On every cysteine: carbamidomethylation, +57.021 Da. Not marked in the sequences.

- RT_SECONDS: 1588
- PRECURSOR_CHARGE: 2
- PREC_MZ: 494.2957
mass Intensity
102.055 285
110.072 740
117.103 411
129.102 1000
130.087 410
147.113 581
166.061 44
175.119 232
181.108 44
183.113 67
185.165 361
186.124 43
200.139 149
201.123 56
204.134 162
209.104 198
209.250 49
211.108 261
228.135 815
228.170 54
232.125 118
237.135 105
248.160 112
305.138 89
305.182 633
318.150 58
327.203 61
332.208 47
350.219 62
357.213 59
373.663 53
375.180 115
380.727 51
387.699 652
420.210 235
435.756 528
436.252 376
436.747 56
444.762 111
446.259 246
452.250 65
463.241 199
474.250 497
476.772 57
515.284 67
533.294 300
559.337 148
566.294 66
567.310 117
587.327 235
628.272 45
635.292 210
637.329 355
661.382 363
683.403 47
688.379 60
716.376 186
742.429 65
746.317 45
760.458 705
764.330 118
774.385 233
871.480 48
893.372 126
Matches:
1. VQVKLDTGK | very strong
Chemical formula: C43H78N12O14
Monoisotopic mass: 986.5760 Da
Intensity explained: 50%
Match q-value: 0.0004
Protein: Cytoplasmic aconitate hydratase (ACO1, P21399)
Residues: 849-857
Species: Homo sapiens
Precursor neutral mass: 986.577 Da
Peaks accounted for:
129.102  y1-H2O
228.135  b2
760.458  y7
305.182  y3
147.113  y1
435.756  y8-H2O^2
130.087  y1-NH3
436.252  y8-NH3^2
661.382  y6
533.294  y5
211.108  b2-NH3
420.210  y4
204.134  y2
200.139  a2
444.762  y8^2
515.284  y5-H2O
327.203  b3
357.213  KLD internal
228.170  VK internal
871.480  y8-NH3
683.403  b6
186.124  y2-H2O
Apparently also in the isolation window: RMSVIEEGDCKR, charge 3, m/z 493.91; its peaks: y1 175.119, b3 375.180, y3 463.241, b4 474.250, y5 635.292, b6 716.376, y7 893.372

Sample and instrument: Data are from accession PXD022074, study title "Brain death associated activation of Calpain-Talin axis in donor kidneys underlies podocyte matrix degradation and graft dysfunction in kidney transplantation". Sample species: Homo sapiens. Protease used: trypsin. Mass spectrometer used: Q Exactive HF.